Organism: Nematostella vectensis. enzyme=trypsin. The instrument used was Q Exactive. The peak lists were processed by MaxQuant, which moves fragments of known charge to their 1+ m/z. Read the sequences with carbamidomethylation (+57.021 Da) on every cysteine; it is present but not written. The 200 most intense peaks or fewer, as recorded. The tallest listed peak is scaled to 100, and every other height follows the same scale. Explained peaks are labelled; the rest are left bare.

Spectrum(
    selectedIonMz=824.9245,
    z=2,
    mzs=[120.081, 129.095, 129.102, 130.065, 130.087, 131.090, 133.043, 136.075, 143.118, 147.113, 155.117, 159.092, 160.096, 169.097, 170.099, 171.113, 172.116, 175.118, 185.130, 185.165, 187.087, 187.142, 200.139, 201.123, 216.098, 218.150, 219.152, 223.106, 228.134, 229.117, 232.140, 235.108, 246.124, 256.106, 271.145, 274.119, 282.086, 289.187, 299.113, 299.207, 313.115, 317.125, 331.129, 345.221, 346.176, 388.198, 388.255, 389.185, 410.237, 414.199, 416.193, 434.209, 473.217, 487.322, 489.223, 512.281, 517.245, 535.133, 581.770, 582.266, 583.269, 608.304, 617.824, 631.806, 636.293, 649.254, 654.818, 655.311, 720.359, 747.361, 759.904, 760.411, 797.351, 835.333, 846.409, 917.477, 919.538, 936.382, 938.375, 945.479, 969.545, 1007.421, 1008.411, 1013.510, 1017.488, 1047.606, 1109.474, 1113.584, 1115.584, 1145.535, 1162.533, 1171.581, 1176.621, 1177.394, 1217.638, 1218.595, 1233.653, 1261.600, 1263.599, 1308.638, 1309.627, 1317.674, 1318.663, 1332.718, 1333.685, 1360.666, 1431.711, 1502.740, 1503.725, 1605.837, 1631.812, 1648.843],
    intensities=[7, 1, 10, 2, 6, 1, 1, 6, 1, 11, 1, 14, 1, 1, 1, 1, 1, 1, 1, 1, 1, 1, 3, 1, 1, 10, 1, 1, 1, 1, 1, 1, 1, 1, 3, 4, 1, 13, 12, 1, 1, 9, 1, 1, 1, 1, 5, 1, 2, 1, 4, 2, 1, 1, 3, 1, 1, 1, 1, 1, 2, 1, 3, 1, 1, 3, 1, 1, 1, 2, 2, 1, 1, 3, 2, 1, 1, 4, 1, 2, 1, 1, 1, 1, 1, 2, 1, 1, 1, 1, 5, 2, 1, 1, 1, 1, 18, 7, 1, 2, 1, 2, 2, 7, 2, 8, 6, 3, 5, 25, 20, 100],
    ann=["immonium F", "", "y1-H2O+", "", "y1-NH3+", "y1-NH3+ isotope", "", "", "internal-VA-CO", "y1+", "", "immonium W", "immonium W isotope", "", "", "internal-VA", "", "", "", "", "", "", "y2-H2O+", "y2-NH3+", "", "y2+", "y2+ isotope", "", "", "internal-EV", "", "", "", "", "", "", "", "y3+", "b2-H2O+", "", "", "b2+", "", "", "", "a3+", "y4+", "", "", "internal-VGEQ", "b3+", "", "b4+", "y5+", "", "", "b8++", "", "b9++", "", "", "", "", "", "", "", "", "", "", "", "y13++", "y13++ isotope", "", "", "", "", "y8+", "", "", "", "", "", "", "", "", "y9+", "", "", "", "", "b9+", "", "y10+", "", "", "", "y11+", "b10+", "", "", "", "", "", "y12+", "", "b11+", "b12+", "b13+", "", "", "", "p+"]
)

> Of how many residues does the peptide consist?
14 residues.

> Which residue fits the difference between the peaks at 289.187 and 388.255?
Gap of 99.068 observed, consistent with residue mass 99.068 for valine (V).

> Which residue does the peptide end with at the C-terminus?
Lysine, symbol K.

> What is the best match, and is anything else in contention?
- [Carbamyl]-SWVGEQFREVVAAK (probable)